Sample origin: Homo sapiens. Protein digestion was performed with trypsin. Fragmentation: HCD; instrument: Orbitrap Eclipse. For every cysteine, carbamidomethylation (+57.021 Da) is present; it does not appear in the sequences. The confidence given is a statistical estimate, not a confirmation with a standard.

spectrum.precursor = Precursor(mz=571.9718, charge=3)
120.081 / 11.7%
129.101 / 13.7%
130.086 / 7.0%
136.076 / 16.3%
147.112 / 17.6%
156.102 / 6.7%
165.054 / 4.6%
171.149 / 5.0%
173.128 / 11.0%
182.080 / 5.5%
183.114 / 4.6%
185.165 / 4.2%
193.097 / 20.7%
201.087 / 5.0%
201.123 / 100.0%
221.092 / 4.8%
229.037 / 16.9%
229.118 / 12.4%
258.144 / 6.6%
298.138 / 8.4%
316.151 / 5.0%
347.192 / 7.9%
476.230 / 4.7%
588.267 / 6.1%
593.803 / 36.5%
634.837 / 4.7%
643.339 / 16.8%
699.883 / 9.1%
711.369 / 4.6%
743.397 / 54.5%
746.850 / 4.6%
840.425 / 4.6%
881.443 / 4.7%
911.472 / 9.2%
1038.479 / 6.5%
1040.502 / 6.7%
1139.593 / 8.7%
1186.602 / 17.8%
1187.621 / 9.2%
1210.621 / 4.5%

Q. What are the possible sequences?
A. {"DISLVPTRQEVEAEK": "near certain"}

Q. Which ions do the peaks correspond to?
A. 129.10 (y1-H2O), 130.09 (y1-NH3), 147.11 (y1), 201.09 (EA internal), 201.12 (a2), 229.12 (b2), 258.14 (y2-H2O), 298.14 (b3-H2O), 316.15 (b3), 347.19 (y3), 476.23 (y4), 593.80 (y10^2+), 643.34 (y11^2+), 699.88 (y12^2+), 711.37 (b13-NH3^2+), 743.40 (y13^2+), 1139.59 (b10), 1186.60 (y10)